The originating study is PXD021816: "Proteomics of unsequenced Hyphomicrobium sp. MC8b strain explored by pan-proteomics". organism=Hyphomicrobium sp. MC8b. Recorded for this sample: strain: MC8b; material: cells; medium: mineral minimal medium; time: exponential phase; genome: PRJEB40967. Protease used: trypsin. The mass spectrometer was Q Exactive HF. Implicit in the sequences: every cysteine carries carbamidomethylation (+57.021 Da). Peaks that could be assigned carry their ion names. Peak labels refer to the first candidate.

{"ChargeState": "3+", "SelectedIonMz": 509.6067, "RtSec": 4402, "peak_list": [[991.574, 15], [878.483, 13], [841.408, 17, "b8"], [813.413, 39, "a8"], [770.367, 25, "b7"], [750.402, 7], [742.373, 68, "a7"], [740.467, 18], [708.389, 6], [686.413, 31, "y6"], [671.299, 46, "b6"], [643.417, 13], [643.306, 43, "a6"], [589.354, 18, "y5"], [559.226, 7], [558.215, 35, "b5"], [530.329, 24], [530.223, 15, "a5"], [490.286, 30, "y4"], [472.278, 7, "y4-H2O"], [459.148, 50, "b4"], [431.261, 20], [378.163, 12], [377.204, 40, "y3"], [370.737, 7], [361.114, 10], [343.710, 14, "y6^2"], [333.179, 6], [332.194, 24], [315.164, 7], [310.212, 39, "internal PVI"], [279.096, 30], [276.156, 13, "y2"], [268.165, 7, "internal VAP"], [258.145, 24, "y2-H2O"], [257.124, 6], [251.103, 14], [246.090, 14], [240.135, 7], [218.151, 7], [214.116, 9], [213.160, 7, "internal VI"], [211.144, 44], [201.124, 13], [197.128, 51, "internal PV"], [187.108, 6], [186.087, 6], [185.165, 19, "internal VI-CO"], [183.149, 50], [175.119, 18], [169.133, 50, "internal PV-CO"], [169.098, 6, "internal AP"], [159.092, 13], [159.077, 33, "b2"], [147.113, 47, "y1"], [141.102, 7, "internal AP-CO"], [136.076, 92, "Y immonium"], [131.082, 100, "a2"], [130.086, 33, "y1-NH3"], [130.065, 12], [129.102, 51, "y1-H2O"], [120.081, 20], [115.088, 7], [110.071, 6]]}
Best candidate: SAYDVIVAPVITEK with a sodium ion in place of a proton (+21.982 Da); the site is not settled (confidence 90%)